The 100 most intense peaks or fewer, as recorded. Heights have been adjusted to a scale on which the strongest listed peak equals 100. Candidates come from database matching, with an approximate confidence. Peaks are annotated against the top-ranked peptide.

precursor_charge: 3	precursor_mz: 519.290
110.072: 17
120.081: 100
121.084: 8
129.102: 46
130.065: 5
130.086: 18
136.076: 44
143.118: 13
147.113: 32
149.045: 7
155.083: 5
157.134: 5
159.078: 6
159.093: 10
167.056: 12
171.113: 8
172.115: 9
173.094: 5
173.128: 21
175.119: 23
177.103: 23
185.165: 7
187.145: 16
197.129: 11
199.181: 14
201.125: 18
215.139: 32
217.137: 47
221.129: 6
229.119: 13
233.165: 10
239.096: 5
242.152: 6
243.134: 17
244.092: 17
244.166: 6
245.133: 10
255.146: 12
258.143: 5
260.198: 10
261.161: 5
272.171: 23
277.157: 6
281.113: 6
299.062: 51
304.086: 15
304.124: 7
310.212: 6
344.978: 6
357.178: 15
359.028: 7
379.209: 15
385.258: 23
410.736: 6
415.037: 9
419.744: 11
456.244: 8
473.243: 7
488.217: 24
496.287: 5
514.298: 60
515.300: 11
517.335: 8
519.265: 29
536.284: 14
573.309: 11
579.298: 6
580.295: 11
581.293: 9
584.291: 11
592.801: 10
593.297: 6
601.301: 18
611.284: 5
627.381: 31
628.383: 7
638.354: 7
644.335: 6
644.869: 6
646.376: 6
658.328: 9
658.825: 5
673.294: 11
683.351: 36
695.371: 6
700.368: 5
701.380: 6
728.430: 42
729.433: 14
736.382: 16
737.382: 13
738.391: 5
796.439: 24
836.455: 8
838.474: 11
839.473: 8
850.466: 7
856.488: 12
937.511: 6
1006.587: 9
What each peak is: y1+ +R 175.119 | y2+ +P 272.171 | y3+ +I 385.258 | y4+ +E 514.298 | y5+ +I 627.381 | y6+ +T 728.430 | y7+ +Q 856.488 | b2+ +MI 245.133 | b4+ +QD 488.217 | b5+ +L 601.301 | b6+ +V 700.368 | y2-NH3+ 255.146 | y4-H2O+ 496.287 | y7-H2O+ 838.474 | y7-H2O++ 419.744 | a2+ 217.137 | a5+ 573.309 | int IQD 357.178 | int QDLV 456.244 | y4+ iso1 515.300 | y5+ iso1 628.383 | y6+ iso1 729.433 | y7-H2O+ iso1 839.473
Putative peptide: MIQDLVQTIEIPR, 99%
PTMs: none | Precursor neutral mass: 1554.848 Da

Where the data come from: organism=Maribacter sp. MAR_2009_72. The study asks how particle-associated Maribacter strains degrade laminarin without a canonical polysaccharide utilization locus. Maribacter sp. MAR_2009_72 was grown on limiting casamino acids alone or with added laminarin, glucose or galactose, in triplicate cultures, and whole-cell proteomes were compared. The sample: strain: MAR_2009_72 (DSM 29384); material: cells; medium: HaHa_100V with 0.3 g/L casamino acids; treatment: galactose; dose: 2 g/L; time: harvest at OD600 0.25. The digestion used trypsin. The fragmentation method was HCD, and the measurements were made on Q Exactive HF.